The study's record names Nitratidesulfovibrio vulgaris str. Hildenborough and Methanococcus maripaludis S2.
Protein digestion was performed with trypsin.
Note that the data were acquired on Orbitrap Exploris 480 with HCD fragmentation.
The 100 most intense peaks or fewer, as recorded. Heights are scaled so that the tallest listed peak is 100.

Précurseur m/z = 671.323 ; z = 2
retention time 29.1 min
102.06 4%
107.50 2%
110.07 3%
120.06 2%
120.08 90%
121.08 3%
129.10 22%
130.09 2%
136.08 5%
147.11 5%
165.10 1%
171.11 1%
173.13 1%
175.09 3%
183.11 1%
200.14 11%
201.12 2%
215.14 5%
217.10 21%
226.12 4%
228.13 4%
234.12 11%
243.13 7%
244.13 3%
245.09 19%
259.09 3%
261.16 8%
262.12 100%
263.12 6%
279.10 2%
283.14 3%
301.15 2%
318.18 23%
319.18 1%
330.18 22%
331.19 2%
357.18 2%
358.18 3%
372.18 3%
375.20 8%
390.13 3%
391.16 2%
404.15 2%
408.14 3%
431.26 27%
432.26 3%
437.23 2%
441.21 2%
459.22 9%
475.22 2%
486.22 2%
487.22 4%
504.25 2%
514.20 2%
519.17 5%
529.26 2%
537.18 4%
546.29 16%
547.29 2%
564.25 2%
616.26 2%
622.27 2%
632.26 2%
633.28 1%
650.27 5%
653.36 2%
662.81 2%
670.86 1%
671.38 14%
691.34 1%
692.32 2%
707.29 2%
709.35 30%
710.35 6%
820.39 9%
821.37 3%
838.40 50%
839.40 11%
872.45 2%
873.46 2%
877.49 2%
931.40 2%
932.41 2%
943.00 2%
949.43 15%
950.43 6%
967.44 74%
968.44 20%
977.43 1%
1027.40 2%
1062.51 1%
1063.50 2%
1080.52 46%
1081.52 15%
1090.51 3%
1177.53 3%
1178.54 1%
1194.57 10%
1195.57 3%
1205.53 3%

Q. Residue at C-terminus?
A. Residue: lysine (K).

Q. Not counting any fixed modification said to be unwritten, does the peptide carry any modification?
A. Modifications to report: none.

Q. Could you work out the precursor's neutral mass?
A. By the relation M = (m/z − 1.00728) × 2, M is 1340.631 Da.

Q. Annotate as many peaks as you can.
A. [(147.11, "y(1) +K"), (261.16, "y(2) +N"), (318.18, "y(3) +G"), (431.26, "y(4) +L"), (546.29, "y(5) +D"), (709.35, "y(6) +Y"), (838.40, "y(7) +E"), (967.44, "y(8) +E"), (1080.52, "y(9) +I"), (1194.57, "y(10) +N"), (262.12, "b(2) +FN"), (375.20, "b(3) +I"), (504.25, "b(4) +E"), (129.10, "y(1)-H2O"), (130.09, "y(1)-NH3"), (244.13, "y(2)-NH3"), (301.15, "y(3)-NH3"), (529.26, "y(5)-NH3"), (691.34, "y(6)-H2O"), (820.39, "y(7)-H2O"), (821.37, "y(7)-NH3"), (949.43, "y(8)-H2O"), (475.22, "y(8)-H2O^2"), (1062.51, "y(9)-H2O"), (1063.50, "y(9)-NH3"), (245.09, "b(2)-NH3"), (358.18, "b(3)-NH3"), (487.22, "b(4)-NH3"), (616.26, "b(5)-NH3"), (234.12, "a(2)"), (662.81, "p-NH3^2"), (171.11, "internal LG"), (200.14, "internal NI-CO"), (215.14, "internal IE-CO"), (228.13, "internal NI"), (243.13, "internal IE"), (259.09, "internal EE"), (279.10, "internal YD"), (357.18, "internal NIE"), (372.18, "internal IEE"), (390.13, "internal EYD-H2O"), (408.14, "internal EYD"), (486.22, "internal NIEE"), (537.18, "internal EEYD"), (102.06, "imm. E"), (120.08, "imm. F"), (136.08, "imm. Y"), (121.08, "imm. F M+1"), (263.12, "b(2) M+1"), (319.18, "y(3) M+1"), (432.26, "y(4) M+1"), (547.29, "y(5) M+1"), (710.35, "y(6) M+1"), (839.40, "y(7) M+1"), (950.43, "y(8)-H2O M+1"), (968.44, "y(8) M+1"), (1081.52, "y(9) M+1"), (1195.57, "y(10) M+1")]

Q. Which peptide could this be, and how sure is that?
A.
1) FNIEEYDLGNK: very high

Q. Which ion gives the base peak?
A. The ion observed at m/z 262.12 is b(2). It represents the first 2 residues (FN), charge 1+.